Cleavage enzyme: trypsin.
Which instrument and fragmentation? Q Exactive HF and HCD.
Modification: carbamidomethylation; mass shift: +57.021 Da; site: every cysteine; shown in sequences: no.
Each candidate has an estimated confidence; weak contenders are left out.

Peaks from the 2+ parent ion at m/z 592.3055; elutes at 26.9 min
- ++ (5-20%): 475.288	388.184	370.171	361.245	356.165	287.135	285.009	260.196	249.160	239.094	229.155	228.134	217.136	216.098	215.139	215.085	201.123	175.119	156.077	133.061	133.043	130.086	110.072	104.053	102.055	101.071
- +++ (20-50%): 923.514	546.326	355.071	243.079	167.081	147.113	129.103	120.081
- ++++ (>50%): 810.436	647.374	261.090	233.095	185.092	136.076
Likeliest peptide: EMIYTANTIK
Confidence in the match: 99%
Modifications: none
Error: +0.8 ppm
Intensity explained: 67%
Order not fixed by the main ion series: E1-M2
Fragment matches: y1 147.113, y2 260.196, y3 361.245, y4 475.288, y5 546.326, y6 647.374, y7 810.436, y8 923.514, b2 261.090, y1-H2O 129.103, y1-NH3 130.086, b2-H2O 243.079, b3-H2O 356.165, a1 102.055, a2 233.095, internal TI 215.139, internal NT 216.098, internal TAN 287.135, internal TANT 388.184, imm M 104.053, imm Y 136.076